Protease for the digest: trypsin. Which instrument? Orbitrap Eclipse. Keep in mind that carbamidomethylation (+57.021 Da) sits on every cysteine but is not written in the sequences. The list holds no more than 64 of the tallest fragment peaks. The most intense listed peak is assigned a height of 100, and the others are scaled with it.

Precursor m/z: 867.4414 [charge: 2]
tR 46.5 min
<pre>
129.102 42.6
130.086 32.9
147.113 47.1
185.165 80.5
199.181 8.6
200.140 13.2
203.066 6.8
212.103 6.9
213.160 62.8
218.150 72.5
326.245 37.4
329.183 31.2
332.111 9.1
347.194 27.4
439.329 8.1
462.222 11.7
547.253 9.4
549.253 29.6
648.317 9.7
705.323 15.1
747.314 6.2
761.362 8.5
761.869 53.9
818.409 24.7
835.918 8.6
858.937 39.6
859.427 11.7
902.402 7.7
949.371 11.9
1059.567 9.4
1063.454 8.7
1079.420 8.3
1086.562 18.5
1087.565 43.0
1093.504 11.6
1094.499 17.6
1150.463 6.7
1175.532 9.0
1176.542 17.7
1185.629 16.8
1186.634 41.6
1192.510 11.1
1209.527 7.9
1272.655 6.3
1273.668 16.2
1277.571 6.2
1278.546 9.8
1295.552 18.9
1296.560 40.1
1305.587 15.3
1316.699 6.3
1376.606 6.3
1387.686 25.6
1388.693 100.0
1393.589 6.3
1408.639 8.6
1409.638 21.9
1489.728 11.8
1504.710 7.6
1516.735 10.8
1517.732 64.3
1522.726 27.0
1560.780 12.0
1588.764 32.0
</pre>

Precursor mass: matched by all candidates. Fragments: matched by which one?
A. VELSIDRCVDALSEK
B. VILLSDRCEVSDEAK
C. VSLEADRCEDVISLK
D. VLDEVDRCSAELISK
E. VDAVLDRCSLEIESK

B
Series b and y, matched ions: 1 for A, 19 for B, 1 for C, 3 for D and 1 for E.

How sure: 0.99
Assigned peaks: 185.165 (a2); 218.150 (y2); 213.160 (b2); 147.113 (y1); 129.102 (y1-H2O); 858.937 (parent-NH3²⁺); 326.245 (b3); 130.086 (y1-NH3); 329.183 (y3-H2O); 549.253 (y5); 347.194 (y3); 1387.686 (b12); 1295.552 (y11); 1086.562 (b9); 1185.629 (b10); 200.140 (y2-H2O); 462.222 (y4); 1093.504 (y9); 1516.735 (b13); 648.317 (y6); 547.253 (y9²⁺); 332.111 (int(SDE)); 1408.639 (y12); 761.362 (y13²⁺); 439.329 (b4); 1504.710 (y13-NH3); 203.066 (int(SD)); 1272.655 (b11)